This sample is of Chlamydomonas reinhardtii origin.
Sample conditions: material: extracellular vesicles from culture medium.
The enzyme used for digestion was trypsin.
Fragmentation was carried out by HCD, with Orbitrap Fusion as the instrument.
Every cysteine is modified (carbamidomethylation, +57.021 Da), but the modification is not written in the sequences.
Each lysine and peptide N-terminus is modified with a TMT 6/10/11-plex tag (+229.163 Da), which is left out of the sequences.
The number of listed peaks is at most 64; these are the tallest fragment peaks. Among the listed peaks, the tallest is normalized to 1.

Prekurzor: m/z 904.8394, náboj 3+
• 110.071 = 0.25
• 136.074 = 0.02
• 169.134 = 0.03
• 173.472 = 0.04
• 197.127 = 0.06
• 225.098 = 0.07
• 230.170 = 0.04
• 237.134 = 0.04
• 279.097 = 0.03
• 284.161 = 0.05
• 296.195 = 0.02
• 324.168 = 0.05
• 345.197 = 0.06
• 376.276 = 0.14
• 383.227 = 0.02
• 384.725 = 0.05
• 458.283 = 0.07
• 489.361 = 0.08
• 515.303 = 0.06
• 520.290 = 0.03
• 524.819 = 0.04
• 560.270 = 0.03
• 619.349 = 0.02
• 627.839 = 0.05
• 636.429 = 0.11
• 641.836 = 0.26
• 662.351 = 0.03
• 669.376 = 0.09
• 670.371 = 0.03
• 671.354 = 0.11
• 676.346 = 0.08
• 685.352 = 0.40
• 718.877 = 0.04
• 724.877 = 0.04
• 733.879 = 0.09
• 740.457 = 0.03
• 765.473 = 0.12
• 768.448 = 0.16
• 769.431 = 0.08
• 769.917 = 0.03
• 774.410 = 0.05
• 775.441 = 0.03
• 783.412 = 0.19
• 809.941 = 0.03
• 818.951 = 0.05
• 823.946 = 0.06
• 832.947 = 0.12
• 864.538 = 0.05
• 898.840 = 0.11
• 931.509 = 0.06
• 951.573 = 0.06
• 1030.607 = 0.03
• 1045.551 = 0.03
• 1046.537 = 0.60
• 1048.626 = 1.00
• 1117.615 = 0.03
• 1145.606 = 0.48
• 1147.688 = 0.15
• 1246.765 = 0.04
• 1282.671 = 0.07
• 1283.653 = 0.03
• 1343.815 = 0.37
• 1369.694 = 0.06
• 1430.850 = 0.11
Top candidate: DIGPGVYDVHSPVVPSVEFIK
Certainty: high
Other candidates: n/a
Mods: only the fixed ones | Formula: C121[13C]8H200N26[15N]2O35 | Monoisotopic mass: 2711.4940 Da | Cleavages seen: 19 of 20 | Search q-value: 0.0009 | Measured neutral mass: 2711.496 Da | Order taken from the database: P4-G5
Matched peaks: {"376.276": "y1 +K", "489.361": "y2 +I", "636.429": "y3 +F", "765.473": "y4 +E", "864.538": "y5 +V", "951.573": "y6 +S", "1048.626": "y7 +P", "524.819": "y7(2+)", "1147.688": "y8 +V", "1246.765": "y9 +V", "1343.815": "y10 +P", "1430.850": "y11 +S", "345.197": "b1 +D", "458.283": "b2 +I", "515.303": "b3 +G", "669.376": "b5 +PG", "768.448": "b6 +V", "931.509": "b7 +Y", "1046.537": "b8 +D", "1145.606": "b9 +V", "1282.671": "b10 +H", "641.836": "b10(2+)", "1369.694": "b11 +S", "685.352": "b11(2+)", "733.879": "b12(2+) +P", "783.412": "b13(2+) +V", "832.947": "b14(2+) +V", "1030.607": "y7-18", "676.346": "b11-18(2+)", "724.877": "b12-18(2+)", "774.410": "b13-18(2+)", "823.946": "b14-18(2+)", "1117.615": "a9", "898.840": "precursor-18(3+)", "169.134": "internal PV-28", "197.127": "internal PV", "225.098": "internal HS", "237.134": "internal VH", "279.097": "internal YD", "284.161": "internal SPV", "296.195": "internal PVV", "324.168": "internal VHS", "383.227": "internal SPVV", "560.270": "internal PSVEF", "110.071": "imm. H", "136.074": "imm. Y", "230.170": "tag ion"}